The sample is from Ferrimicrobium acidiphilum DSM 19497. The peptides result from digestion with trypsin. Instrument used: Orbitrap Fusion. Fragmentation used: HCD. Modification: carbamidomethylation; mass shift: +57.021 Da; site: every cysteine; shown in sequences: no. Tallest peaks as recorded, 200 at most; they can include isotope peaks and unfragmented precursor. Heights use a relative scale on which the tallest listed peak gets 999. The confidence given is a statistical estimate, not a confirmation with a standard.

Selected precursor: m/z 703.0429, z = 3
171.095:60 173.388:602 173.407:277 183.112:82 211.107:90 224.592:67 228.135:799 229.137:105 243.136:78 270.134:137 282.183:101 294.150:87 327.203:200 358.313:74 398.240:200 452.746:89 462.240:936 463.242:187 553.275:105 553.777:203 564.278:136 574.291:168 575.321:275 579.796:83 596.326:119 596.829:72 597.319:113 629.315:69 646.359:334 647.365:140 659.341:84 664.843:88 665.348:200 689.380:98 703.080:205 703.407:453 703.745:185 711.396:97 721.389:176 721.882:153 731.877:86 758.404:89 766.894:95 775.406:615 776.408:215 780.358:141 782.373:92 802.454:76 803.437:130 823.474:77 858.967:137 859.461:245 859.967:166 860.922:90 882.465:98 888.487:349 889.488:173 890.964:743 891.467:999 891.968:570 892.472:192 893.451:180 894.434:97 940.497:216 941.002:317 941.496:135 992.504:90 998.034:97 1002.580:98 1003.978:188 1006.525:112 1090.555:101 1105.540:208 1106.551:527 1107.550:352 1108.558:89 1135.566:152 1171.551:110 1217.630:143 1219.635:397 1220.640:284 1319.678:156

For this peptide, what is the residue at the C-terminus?
Lysine, i.e. K.

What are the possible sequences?
1) LNVPSEHLSEIIEALPAM(+15.99)K: high, 99%

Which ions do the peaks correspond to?
y2 294.150, y4 462.240, y5 575.321, y6 646.359, y7 775.406, y8 888.487, y16++ 890.964, y17++ 940.497, y18+++ 665.348, b2 228.135, b3 327.203, b10 1106.551, b10++ 553.777, b11 1219.635, b14++ 766.894, y4-CH4SO 398.240, y16-CH4SO++ 858.967, b2-NH3 211.107, int EI 243.136, int ALP 282.183, int PSEHL 564.278, b2 iso1 229.137, y4 iso1 463.242, y6 iso1 647.365, y7 iso1 776.408, y16-CH4SO++ iso1 859.461, y16-CH4SO++ iso2 859.967, y8 iso1 889.488, y16++ iso1 891.467, y16++ iso2 891.968, y16++ iso3 892.472, y17++ iso1 941.002, y17++ iso2 941.496, b10 iso1 1107.550, b10 iso2 1108.558, b11 iso1 1220.640